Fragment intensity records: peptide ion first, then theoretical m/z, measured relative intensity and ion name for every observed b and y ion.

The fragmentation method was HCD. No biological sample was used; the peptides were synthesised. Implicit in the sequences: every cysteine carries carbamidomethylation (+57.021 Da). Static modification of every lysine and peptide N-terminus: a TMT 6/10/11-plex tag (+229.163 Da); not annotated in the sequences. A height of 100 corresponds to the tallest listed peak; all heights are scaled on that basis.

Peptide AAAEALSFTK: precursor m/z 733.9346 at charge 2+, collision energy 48
• 301.207 ... 95.0 [b1]
• 372.244 ... 84.0 [b2]
• 376.276 ... 35.0 [y1]
• 443.282 ... 61.0 [b3]
• 477.323 ... 18.0 [y2]
• 572.324 ... 100.0 [b4]
• 624.392 ... 9.0 [y3]
• 643.361 ... 50.0 [b5]
• 711.424 ... 8.0 [y4]
• 756.445 ... 14.0 [b6]
• 824.508 ... 3.0 [y5]
• 843.477 ... 5.0 [b7]
• 895.545 ... 2.0 [y6]

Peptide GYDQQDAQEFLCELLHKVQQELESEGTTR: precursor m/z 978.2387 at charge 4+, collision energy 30
• 175.119 ... 10.5 [y1]
• 276.167 ... 2.3 [y2]
• 287.192 ... 3.5 [b1]
• 434.236 ... 22.1 [y4]
• 450.255 ... 16.3 [b2]
• 563.278 ... 4.7 [y5]
• 565.282 ... 52.3 [b3]
• 650.310 ... 23.3 [y6]
• 662.027 ... 7.0 [y15(3+)]
• 693.341 ... 40.7 [b4]
• 699.722 ... 8.1 [y16(3+)]
• 742.736 ... 3.5 [y17(3+)]
• 779.353 ... 16.3 [y7]
• 796.079 ... 11.6 [y18(3+)]
• 821.399 ... 30.2 [b5]
• 833.774 ... 14.0 [y19(3+)]
• 845.430 ... 29.1 [b17(3+)]
• 867.465 ... 51.2 [y13(2+)]
• 878.453 ... 25.6 [b18(3+)]
• 882.797 ... 14.0 [y20(3+)]
• 892.437 ... 22.1 [y8]
• 921.139 ... 15.1 [b19(3+)]
• 925.811 ... 8.1 [y21(3+)]
• 935.995 ... 100.0 [y14(2+)]
• 963.825 ... 10.5 [b20(3+)]
• 968.497 ... 10.5 [y22(3+)]
• 992.537 ... 65.1 [y15(2+)]
• 1006.839 ... 10.5 [b21(3+)]
• 1007.463 ... 75.6 [b7]
• 1021.480 ... 15.1 [y9]
• 1030.519 ... 1.2 [y24(3+)]
• 1044.534 ... 5.8 [b22(3+)]
• 1049.079 ... 31.4 [y16(2+)]
• 1087.548 ... 4.7 [b23(3+)]
• 1113.600 ... 30.2 [y17(2+)]
• 1115.891 ... 2.3 [y26(3+)]
• 1116.559 ... 9.3 [b24(3+)]
• 1135.522 ... 27.9 [b8]
• 1149.538 ... 18.6 [y10]
• 1154.233 ... 3.5 [y27(3+)]
• 1159.573 ... 3.5 [b25(3+)]
• 1193.615 ... 75.6 [y18(2+)]
• 1245.945 ... 3.5 [b28(3+)]
• 1250.157 ... 39.6 [y19(2+)]
• 1264.564 ... 37.2 [b9]
• 1277.597 ... 22.1 [y11]
• 1317.175 ... 1.2 [b18(2+)]
• 1323.692 ... 30.2 [y20(2+)]
• 1376.665 ... 18.6 [y12]
• 1381.205 ... 2.3 [b19(2+)]
• 1388.213 ... 17.4 [y21(2+)]
• 1411.633 ... 16.3 [b10]
• 1452.242 ... 7.0 [y22(2+)]
• 1487.761 ... 2.3 [y23(2+)]
• 1524.717 ... 11.6 [b11]
• 1545.274 ... 2.3 [y24(2+)]
• 1684.747 ... 1.2 [b12]
• 1733.923 ... 1.2 [y13]
• 1813.790 ... 2.3 [b13]

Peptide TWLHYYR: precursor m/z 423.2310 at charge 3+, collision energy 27
• 175.119 ... 11.0 [y1]
• 319.656 ... 65.0 [y4(2+)]
• 331.218 ... 11.0 [b1]
• 338.182 ... 20.0 [y2]
• 376.198 ... 4.0 [y5(2+)]
• 384.224 ... 25.0 [b4(2+)]
• 465.755 ... 4.0 [b5(2+)]
• 469.238 ... 3.0 [y6(2+)]
• 501.246 ... 100.0 [y3]
• 517.297 ... 64.0 [b2]
• 547.287 ... 1.0 [b6(2+)]
• 630.381 ... 63.0 [b3]
• 638.305 ... 47.0 [y4]
• 751.389 ... 3.0 [y5]
• 767.440 ... 2.0 [b4]

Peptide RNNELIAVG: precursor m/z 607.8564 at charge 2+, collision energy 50
• 175.108 ... 5.0 [y2]
• 372.204 ... 100.0 [b4(2+)]
• 386.271 ... 4.0 [b1]
• 428.746 ... 32.3 [b5(2+)]
• 472.313 ... 1.0 [y5]
• 485.288 ... 8.1 [b6(2+)]
• 500.314 ... 2.0 [b2]
• 520.806 ... 2.0 [b7(2+)]
• 614.357 ... 6.1 [b3]
• 715.398 ... 18.2 [y7]
• 743.400 ... 38.4 [b4]
• 856.484 ... 16.2 [b5]
• 969.568 ... 4.0 [b6]
• 1040.605 ... 1.0 [b7]

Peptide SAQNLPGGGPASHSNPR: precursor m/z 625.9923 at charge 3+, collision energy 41
• 175.119 ... 4.0 [y1]
• 272.172 ... 10.0 [y2]
• 305.656 ... 2.0 [y5(2+)]
• 317.202 ... 8.0 [b1]
• 349.172 ... 2.0 [y6(2+)]
• 384.691 ... 2.0 [y7(2+)]
• 386.215 ... 4.0 [y3]
• 388.239 ... 27.0 [b2]
• 433.217 ... 6.0 [y8(2+)]
• 461.728 ... 3.0 [y9(2+)]
• 473.247 ... 13.0 [y4]
• 490.239 ... 2.0 [y10(2+)]
• 516.298 ... 60.0 [b3]
• 518.750 ... 4.0 [y11(2+)]
• 567.276 ... 5.0 [y12(2+)]
• 610.306 ... 12.0 [y5]
• 630.341 ... 100.0 [b4]
• 697.338 ... 14.0 [y6]
• 743.425 ... 17.0 [b5]
• 768.375 ... 8.0 [y7]
• 865.427 ... 12.0 [y8]
• 922.449 ... 5.0 [y9]
• 954.521 ... 1.0 [b8]
• 979.470 ... 7.0 [y10]
• 1011.542 ... 2.0 [b9]
• 1036.492 ... 21.0 [y11]
• 1133.545 ... 39.0 [y12]

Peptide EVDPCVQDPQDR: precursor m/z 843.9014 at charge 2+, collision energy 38
• 175.119 ... 20.0 [y1]
• 290.146 ... 2.0 [y2]
• 359.213 ... 19.0 [b1]
• 458.281 ... 9.0 [b2]
• 515.257 ... 100.0 [y4]
• 573.308 ... 59.0 [b3]
• 830.392 ... 4.0 [b5]
• 929.460 ... 2.0 [b6]
• 1057.519 ... 2.0 [b7]
• 1114.495 ... 17.0 [y9]
• 1172.546 ... 10.0 [b8]

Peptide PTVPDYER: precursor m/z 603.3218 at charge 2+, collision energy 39
• 175.119 ... 69.0 [y1]
• 304.162 ... 4.0 [y2]
• 428.271 ... 32.0 [b2]
• 467.225 ... 100.0 [y3]
• 527.339 ... 48.0 [b3]
• 679.305 ... 20.0 [y5]
• 739.419 ... 60.0 [b5]
• 778.373 ... 4.0 [y6]
• 879.421 ... 5.0 [y7]
• 902.482 ... 7.0 [b6]
• 1031.525 ... 10.0 [b7]

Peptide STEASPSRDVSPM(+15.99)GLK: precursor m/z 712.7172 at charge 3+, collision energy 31
• 317.202 ... 33.3 [b1]
• 376.276 ... 66.7 [y1]
• 395.738 ... 66.7 [y5(2+)]
• 523.277 ... 33.3 [b8(2+)]
• 546.381 ... 33.3 [y3]
• 547.292 ... 66.7 [b3]
• 580.791 ... 100.0 [b9(2+)]
• 618.330 ... 33.3 [b4]
• 673.841 ... 66.7 [b11(2+)]
• 705.362 ... 100.0 [b5]
• 790.469 ... 66.7 [y5]
• 795.430 ... 66.7 [y13(2+)]

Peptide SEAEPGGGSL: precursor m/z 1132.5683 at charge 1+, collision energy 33
• 317.202 ... 7.0 [b1]
• 390.198 ... 1.0 [y5]
• 446.245 ... 24.0 [b2]
• 487.251 ... 34.0 [y6]
• 517.282 ... 27.0 [b3]
• 616.294 ... 1.0 [y7]
• 646.325 ... 100.0 [b4]
• 743.377 ... 4.0 [b5]
• 800.399 ... 5.0 [b6]
• 857.420 ... 5.0 [b7]
• 914.442 ... 4.0 [b8]
• 1001.474 ... 4.0 [b9]

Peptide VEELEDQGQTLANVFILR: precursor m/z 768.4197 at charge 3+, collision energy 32
• 175.119 ... 24.0 [y1]
• 288.203 ... 19.0 [y2]
• 329.239 ... 5.0 [b1]
• 401.287 ... 15.0 [y3]
• 458.281 ... 9.0 [b2]
• 548.355 ... 33.0 [y4]
• 587.324 ... 39.0 [b3]
• 647.424 ... 11.0 [y5]
• 700.408 ... 64.0 [b4]
• 761.467 ... 49.0 [y6]
• 829.450 ... 72.0 [b5]
• 832.504 ... 100.0 [y7]
• 944.477 ... 56.0 [b6]
• 1046.636 ... 63.0 [y9]
• 1072.536 ... 36.0 [b7]
• 1129.557 ... 25.0 [b8]
• 1174.694 ... 6.0 [y10]
• 1231.716 ... 16.0 [y11]
• 1257.616 ... 8.0 [b9]

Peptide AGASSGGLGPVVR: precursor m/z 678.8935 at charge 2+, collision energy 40
• 175.119 ... 77.0 [y1]
• 274.187 ... 8.0 [y2]
• 301.207 ... 33.0 [b1]
• 358.229 ... 25.0 [b2]
• 429.266 ... 24.0 [b3]
• 470.309 ... 11.0 [y4]
• 516.298 ... 16.0 [b4]
• 527.330 ... 13.0 [y5]
• 603.330 ... 11.0 [b5]
• 640.414 ... 4.0 [y6]
• 660.351 ... 13.0 [b6]
• 697.436 ... 6.0 [y7]
• 717.373 ... 71.0 [b7]
• 754.457 ... 14.0 [y8]
• 830.457 ... 42.0 [b8]
• 841.489 ... 16.0 [y9]
• 887.478 ... 100.0 [b9]
• 928.521 ... 23.0 [y10]
• 984.531 ... 3.0 [b10]
• 999.558 ... 12.0 [y11]
• 1056.580 ... 54.0 [y12]
• 1083.600 ... 17.0 [b11]

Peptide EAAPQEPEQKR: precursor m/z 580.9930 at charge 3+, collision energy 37
• 175.119 ... 34.0 [y1]
• 330.721 ... 13.0 [y3(2+)]
• 359.213 ... 19.0 [b1]
• 430.250 ... 26.0 [b2]
• 443.769 ... 89.0 [y5(2+)]
• 501.287 ... 100.0 [b3]
• 508.290 ... 6.0 [y6(2+)]
• 598.340 ... 4.0 [b4]
• 620.846 ... 40.0 [y8(2+)]
• 656.365 ... 15.0 [y9(2+)]
• 660.435 ... 4.0 [y3]
• 691.883 ... 25.0 [y10(2+)]
• 726.398 ... 34.0 [b5]
• 783.930 ... 22.0 [b10(2+)]
• 855.441 ... 53.0 [b6]
• 886.531 ... 26.0 [y5]
• 1015.573 ... 5.0 [y6]
• 1240.685 ... 18.0 [y8]

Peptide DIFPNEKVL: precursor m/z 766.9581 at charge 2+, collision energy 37
• 231.170 ... 5.0 [y2]
• 345.197 ... 76.0 [b1]
• 458.281 ... 55.0 [b2]
• 588.428 ... 21.0 [y3]
• 605.350 ... 64.0 [b3]
• 651.877 ... 48.0 [b7(2+)]
• 701.411 ... 16.0 [b8(2+)]
• 702.402 ... 4.0 [b4]
• 717.471 ... 9.0 [y4]
• 816.445 ... 9.0 [b5]
• 831.514 ... 9.0 [y5]
• 928.567 ... 100.0 [y6]
• 945.488 ... 21.0 [b6]
• 1075.635 ... 35.0 [y7]
• 1188.719 ... 19.0 [y8]